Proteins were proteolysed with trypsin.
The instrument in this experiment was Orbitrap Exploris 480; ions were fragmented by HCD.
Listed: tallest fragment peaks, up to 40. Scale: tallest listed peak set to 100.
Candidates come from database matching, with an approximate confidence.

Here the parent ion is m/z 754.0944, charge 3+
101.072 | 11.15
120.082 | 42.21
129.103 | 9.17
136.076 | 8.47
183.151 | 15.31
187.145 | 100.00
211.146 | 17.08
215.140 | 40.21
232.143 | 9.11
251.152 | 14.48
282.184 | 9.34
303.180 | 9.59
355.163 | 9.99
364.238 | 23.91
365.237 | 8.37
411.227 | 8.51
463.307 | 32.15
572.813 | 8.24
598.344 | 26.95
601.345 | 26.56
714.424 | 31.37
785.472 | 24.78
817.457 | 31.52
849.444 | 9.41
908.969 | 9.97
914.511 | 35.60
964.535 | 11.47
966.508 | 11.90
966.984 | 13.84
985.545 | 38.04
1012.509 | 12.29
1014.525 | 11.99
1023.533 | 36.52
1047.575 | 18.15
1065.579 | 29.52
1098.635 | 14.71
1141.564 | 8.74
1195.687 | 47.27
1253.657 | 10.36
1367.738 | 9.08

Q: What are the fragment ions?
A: 120.082: F immonium, 183.151: int PL-CO, 211.146: int PL, 232.143: y2, 251.152: b2, 282.184: int PLA, 303.180: y3, 355.163: int PAAD, 364.238: b3, 411.227: int PLAE, 463.307: b4, 572.813: b11-H2O^2+, 598.344: y12^2+, 601.345: y6, 714.424: y7, 785.472: y8, 817.457: b8, 914.511: y9, 964.535: b9, 985.545: y10, 1047.575: b10-H2O, 1065.579: b10, 1098.635: y11, 1195.687: y12

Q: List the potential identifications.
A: IHLVPAADFTPLAEAINALAGR (confidence 99%)

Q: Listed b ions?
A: b2, b3, b4, b8, b9 and b10.

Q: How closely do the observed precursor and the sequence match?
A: m/z calculated: 754.0865. Resulting error: +10.5 ppm.

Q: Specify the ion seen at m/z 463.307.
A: At m/z 463.307: b4, corresponding to the first 4 residues (IHLV), charge 1+.

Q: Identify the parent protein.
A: histidine kinase (C3Y92_16165, A0A4P6HN81, Solidesulfovibrio carbinolicus), residues 219 to 240.